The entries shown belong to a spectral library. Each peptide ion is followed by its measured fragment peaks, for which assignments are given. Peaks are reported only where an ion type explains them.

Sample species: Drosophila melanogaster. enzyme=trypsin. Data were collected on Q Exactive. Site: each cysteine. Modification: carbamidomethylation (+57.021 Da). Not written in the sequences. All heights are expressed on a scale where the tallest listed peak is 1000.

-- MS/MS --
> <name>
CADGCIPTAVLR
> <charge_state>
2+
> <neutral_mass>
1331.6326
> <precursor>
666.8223
|mass/charge|Intensity|assignment|
|---|---|---|
|133.043|118|a1|
|175.119|102|y1|
|185.164|40|int VL-CO|
|204.080|267|a2|
|213.160|40|int VL|
|232.074|156|b2|
|288.202|49|y2|
|333.085|39|int DGC|
|347.101|132|b3|
|387.269|21|y3|
|404.122|68|b4|
|564.151|49|b5|
|656.407|1000|y6|
|658.315|49|precursor-NH3^2|
|769.493|181|y7|
|929.520|126|y8|
|986.540|227|y9|
|1101.578|355|y10|
Probability correct: 0.99

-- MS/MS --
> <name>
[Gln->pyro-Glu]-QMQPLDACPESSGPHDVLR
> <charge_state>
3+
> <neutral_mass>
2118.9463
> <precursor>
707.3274
|mass/charge|Intensity|assignment|
|---|---|---|
|101.070|326|Q immonium|
|110.071|169|H immonium|
|133.043|176|C(cam) immonium|
|175.119|270|y1|
|243.080|199|b2|
|326.171|465|int PLD|
|347.101|78|int DAC|
|371.139|495|b3|
|397.211|71|int PLDA|
|597.297|710|y11^2|
|668.808|111|y12-NH3^2|
|736.404|75|y6|
|767.351|118|b7|
|770.343|382|y14^2|
|793.422|80|y7|
|875.416|462|y16^2|
|880.461|79|y8|
|967.494|172|y9|
|1193.592|789|y11|
|1353.630|362|y12|
|1749.832|1000|y16|
Probability correct: 0.90

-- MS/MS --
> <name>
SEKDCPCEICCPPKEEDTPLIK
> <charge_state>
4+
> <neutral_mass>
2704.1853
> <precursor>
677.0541
|mass/charge|Intensity|assignment|
|---|---|---|
|102.055|104|E immonium|
|129.102|316|y1-H2O|
|130.086|128|y1-NH3|
|147.112|162|y1|
|189.086|209|a2|
|217.081|64|b2|
|260.198|129|y2|
|387.133|42|int PCE|
|470.332|71|y4|
|571.378|71|y5|
|620.234|254|b5|
|713.860|79|y12^2|
|793.880|462|y13^2|
|830.376|71|y20^3|
|850.417|292|y14^2|
|914.942|164|y15^2|
|1006.358|81|b8|
|1169.618|49|y10|
|1266.687|1000|y11|
Probability correct: 0.99